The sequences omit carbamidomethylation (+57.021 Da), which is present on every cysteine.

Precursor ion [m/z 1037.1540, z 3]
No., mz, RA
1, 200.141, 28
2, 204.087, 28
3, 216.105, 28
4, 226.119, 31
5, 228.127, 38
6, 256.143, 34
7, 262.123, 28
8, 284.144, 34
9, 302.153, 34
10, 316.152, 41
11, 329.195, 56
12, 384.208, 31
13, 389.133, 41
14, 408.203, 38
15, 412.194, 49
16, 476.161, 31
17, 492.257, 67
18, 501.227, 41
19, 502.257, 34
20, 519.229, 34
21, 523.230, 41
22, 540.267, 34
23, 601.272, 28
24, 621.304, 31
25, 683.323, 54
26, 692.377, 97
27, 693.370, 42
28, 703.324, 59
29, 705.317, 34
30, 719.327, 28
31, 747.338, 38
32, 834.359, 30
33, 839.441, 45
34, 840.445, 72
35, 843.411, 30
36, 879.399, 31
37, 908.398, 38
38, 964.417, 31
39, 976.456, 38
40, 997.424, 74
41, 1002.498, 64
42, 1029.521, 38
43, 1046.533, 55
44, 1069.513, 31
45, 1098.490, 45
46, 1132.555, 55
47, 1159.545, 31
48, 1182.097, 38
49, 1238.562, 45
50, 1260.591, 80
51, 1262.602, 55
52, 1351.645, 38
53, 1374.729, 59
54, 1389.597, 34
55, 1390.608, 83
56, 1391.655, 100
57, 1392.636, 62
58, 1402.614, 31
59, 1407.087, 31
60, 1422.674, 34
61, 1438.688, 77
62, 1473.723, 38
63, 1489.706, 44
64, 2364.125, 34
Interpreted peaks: internal PGA 226.119; y4-NH3++ 262.123; internal PGAW 412.194; y4-NH3 523.230; y4 540.267; y5 703.324; b8 747.338; y15++ 976.456; y7 997.424; y16++ 1069.513; y9 1238.562; y10 1351.645; y23-NH3++ 1390.608; b25-NH3++ 1402.614; y11 1438.688
Best match: VVGGM(+15.99)SAEPGAWPWMVSLQIFM(+15.99)YHNNR, 0.90
Modified residues: oxidation on M5 and oxidation on M22
Theoretical neutral mass: 3108.4408 Da
Precursor error: -0.2 ppm

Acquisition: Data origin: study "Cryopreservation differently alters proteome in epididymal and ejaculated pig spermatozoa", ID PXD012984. The sample under study is from Sus scrofa domesticus. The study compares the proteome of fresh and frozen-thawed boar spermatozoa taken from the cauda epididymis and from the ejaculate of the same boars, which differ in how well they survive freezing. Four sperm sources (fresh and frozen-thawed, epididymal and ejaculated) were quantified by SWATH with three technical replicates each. Proteins were proteolysed with trypsin. The peptides were measured on TripleTOF 5600.